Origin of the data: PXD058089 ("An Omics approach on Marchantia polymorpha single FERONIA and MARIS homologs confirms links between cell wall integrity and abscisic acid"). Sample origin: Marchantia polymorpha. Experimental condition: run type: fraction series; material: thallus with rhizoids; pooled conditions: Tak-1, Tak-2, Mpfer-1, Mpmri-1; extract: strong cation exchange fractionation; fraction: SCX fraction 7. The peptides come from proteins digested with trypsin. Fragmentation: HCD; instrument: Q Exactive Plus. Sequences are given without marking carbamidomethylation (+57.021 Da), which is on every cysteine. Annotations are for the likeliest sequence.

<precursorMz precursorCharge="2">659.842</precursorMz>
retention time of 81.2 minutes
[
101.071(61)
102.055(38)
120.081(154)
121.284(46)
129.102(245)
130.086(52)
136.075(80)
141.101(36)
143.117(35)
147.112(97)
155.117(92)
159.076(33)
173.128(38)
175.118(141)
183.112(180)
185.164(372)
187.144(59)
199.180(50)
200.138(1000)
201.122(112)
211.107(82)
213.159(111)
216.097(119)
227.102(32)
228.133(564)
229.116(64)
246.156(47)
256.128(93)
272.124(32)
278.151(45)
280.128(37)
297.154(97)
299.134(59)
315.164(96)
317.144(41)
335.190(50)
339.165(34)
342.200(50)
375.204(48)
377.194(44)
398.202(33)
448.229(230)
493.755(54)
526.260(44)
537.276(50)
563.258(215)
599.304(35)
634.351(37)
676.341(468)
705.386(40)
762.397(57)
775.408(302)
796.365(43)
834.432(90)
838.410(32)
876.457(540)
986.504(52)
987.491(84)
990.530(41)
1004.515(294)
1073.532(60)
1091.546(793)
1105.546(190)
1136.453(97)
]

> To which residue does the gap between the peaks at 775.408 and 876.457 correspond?
The peaks are 101.049 apart, matching threonine (T) with residue mass 101.048.

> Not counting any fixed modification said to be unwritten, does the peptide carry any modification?
Yes. To be listed: deamidation on N8.

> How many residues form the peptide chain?
It contains 12 residues.

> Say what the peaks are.
- imm(Q), 101.071
- int LS-CO, 173.128
- y1, 175.118
- int LS-H2O, 183.112
- int VL-CO, 185.164
- a2, 200.138
- int LS, 201.122
- b2-NH3, 211.107
- int VL, 213.159
- int SQ, 216.097
- b2, 228.133
- int LN[Deamidated], 229.116
- y2, 246.156
- b3-H2O, 297.154
- int SQT-H2O, 299.134
- b3, 315.164
- int SQT, 317.144
- y3, 377.194
- y4, 448.229
- y9-H2O(2+), 493.755
- b5-H2O, 526.260
- y10-H2O(2+), 537.276
- y5, 563.258
- y6, 676.341
- y7, 775.408
- y8, 876.457
- y9-H2O, 986.504
- y9-NH3, 987.491
- y9, 1004.515
- b10, 1073.532
- y10, 1091.546

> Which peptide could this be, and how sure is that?
NLSQTVLN[Deamidated]AMAR (0.99)

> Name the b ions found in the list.
b2, b3 and b10.

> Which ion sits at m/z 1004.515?
Ion y9 is the peak at m/z 1004.515: the last 9 residues (QTVLNAMAR), charge 1+.

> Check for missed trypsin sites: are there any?
It has none.